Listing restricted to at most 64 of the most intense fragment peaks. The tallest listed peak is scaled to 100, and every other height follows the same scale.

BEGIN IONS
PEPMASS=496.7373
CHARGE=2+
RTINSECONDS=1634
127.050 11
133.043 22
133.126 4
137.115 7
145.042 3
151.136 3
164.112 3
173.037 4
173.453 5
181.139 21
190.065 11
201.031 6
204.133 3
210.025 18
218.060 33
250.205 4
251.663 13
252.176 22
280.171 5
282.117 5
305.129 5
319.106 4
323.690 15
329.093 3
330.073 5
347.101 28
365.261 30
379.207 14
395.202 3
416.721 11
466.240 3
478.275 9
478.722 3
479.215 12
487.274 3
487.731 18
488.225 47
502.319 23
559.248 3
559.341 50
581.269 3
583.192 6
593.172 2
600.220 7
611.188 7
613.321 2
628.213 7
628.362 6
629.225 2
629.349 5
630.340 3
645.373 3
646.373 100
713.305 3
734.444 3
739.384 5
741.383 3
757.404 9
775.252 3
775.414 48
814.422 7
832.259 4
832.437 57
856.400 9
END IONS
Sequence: C(+57.02)GESGHLAR(+6.02)
Confidence: 0.99
Could also be: none in contention
Molecular formula: C32[13C]6H63N15O14S
Precursor mass error: -0.0 ppm
Explained intensity: 79%
Observed mass: 991.460 Da
Residues whose order the peaks leave open: none
Interpreted peaks:
* 181.139 = y1
* 252.176 = y2
* 365.261 = y3
* 502.319 = y4
* 251.663 = y4 2+
* 559.341 = y5
* 280.171 = y5 2+
* 646.373 = y6
* 323.690 = y6 2+
* 775.414 = y7
* 832.437 = y8
* 416.721 = y8 2+
* 218.060 = b2
* 347.101 = b3
* 628.213 = b6
* 164.112 = y1-NH3
* 628.362 = y6-H2O
* 629.349 = y6-NH3
* 757.404 = y7-H2O
* 379.207 = y7-H2O 2+
* 814.422 = y8-H2O
* 329.093 = b3-H2O
* 133.043 = a1
* 190.065 = a2
* 319.106 = a3
* 600.220 = a6
* 487.731 = precursor-H2O 2+
* 488.225 = precursor-NH3 2+
* 282.117 = internal-SGH
* 395.202 = internal-SGHL

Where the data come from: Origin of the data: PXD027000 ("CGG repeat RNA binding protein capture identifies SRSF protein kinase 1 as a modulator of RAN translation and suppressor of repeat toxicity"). The sample derives from Homo sapiens. Conditions of this sample: strain: HEK293T; material: cells; extract: FLAG pull-down of PP7-tagged RNA. Proteins were cut into peptides with trypsin. Mass spectrometer Orbitrap Fusion, fragmentation HCD.